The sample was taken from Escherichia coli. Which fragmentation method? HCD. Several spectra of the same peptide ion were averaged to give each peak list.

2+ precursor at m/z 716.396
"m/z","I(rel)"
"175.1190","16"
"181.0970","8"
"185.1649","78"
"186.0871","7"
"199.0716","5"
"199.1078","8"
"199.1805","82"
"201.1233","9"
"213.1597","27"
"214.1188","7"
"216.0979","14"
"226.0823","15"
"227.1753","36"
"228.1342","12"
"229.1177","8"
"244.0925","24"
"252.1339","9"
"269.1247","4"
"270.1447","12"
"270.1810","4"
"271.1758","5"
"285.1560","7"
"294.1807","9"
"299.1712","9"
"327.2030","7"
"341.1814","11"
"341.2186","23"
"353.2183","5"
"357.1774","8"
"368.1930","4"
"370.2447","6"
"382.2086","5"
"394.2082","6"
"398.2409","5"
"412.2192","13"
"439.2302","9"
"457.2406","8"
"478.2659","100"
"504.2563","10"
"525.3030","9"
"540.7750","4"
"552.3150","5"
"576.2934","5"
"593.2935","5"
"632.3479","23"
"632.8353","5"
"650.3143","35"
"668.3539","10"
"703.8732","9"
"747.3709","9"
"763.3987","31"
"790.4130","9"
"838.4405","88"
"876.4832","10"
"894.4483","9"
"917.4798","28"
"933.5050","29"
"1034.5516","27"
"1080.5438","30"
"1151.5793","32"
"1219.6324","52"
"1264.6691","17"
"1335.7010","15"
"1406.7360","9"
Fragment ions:
185.1649  a2
186.0871  int GGA
213.1597  b2
214.1188  int VGG
270.1810  b3
285.1560  int VGGA
294.1807  y2
327.2030  b4
341.2186  int GLIG
370.2447  a5
398.2409  b5
478.2659  y4
593.2935  y5
650.3143  y6
763.3987  y7
876.4832  y8
933.5050  y9
1034.5516  y10
1219.6324  y13
Putative peptide: LVGGATGLIGDPSFK
Estimated confidence: almost certain
Modified residues: none | Monoisotopic mass: 1430.7769 Da | Source protein: Tyrosine--tRNA ligase (tyrS, P0AGJ9) | Protein's organism: Escherichia coli | Order taken from the database: L1-V2, P12-S13, F14-K15